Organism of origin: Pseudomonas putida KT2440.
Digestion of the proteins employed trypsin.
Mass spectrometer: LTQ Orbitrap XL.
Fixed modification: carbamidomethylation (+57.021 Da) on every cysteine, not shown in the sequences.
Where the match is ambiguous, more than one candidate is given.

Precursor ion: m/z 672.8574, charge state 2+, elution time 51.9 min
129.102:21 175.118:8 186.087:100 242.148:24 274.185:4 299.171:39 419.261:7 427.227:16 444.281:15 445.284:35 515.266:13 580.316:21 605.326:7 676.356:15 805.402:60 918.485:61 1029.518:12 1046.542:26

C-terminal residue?
Lysine (K).

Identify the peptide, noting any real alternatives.
ANIQIEAADKSGK
Confidence: very high

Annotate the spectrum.
y1-H2O 129.102, b2 186.087, IQ internal 242.148, b3 299.171, y4 419.261, b4 427.227, y10-NH3 2+ 515.266, y11 2+ 580.316, y6 605.326, y7 676.356, y8 805.402, y9 918.485, y10-NH3 1029.518, y10 1046.542

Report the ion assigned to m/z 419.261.
At m/z 419.261 the ion is y4, which denotes the last 4 residues (KSGK), charge 1+.

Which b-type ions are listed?
b2, b3 and b4.